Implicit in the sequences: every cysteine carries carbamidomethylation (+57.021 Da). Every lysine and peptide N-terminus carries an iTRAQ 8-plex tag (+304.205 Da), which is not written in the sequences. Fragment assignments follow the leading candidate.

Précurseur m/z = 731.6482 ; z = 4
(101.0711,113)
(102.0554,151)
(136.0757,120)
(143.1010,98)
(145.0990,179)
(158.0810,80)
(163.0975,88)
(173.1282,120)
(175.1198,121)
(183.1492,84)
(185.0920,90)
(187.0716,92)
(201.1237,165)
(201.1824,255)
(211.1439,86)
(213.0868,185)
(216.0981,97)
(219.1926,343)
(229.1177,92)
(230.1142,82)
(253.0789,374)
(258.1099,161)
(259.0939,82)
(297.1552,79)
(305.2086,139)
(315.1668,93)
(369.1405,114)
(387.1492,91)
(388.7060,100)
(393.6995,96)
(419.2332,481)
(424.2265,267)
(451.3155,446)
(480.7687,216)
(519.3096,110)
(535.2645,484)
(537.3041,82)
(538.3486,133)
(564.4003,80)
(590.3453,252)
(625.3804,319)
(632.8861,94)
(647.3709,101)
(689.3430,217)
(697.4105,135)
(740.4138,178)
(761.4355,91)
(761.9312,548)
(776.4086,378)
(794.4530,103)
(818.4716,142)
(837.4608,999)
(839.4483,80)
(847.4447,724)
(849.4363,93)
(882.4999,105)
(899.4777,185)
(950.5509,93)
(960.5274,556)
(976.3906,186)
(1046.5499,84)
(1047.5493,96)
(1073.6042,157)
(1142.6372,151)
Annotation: 451.3155 -> y1 +K; 538.3486 -> y2 +S; 625.3804 -> y3 +S; 740.4138 -> y4 +D; 837.4608 -> y5 +P; 419.2332 -> y5 2+; 950.5509 -> y6 +L; 519.3096 -> b2 +DV; 590.3453 -> b3 +A; 647.3709 -> b4 +G; 776.4086 -> b5 +E; 847.4447 -> b6 +A; 960.5274 -> b7 +I; 1073.6042 -> b8 +L; 1142.6372 -> b9-H2O; 173.1282 -> int(LS-CO); 183.1492 -> int(LP-CO); 185.0920 -> int(PD-CO); 187.0716 -> int(GE); 201.1237 -> int(LS); 211.1439 -> int(LP); 213.0868 -> int(PD); 216.0981 -> int(TN); 229.1177 -> int(VE); 230.1142 -> int(EQ-CO); 258.1099 -> int(EQ); 259.0939 -> int(EE); 297.1552 -> int(TNV-H2O); 315.1668 -> int(TNV); 369.1405 -> int(EEQ-H2O); 387.1492 -> int(EEQ); 101.0711 -> Q immonium; 102.0554 -> E immonium
Top hit: DVAGEAILSITNVEEQLPDSSK (prob. 99%)
PTMs: only the fixed ones; Formula: C112[13C]14H211N31[15N]2O45; Intensity explained: 57%; Protein: Laminin subunit alpha (C7M84_002668, A0A423TQC0); Position in protein: 2396-2417

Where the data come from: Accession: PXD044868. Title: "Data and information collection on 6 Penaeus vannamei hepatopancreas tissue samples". The sample was sourced from Penaeus vannamei. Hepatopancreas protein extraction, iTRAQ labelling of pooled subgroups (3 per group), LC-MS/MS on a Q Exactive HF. Recorded for this sample: material: hepatopancreas; treatment: white spot syndrome virus infection; time: 12 h post infection. Proteolytic enzyme: trypsin. Source instrument: Q Exactive HF.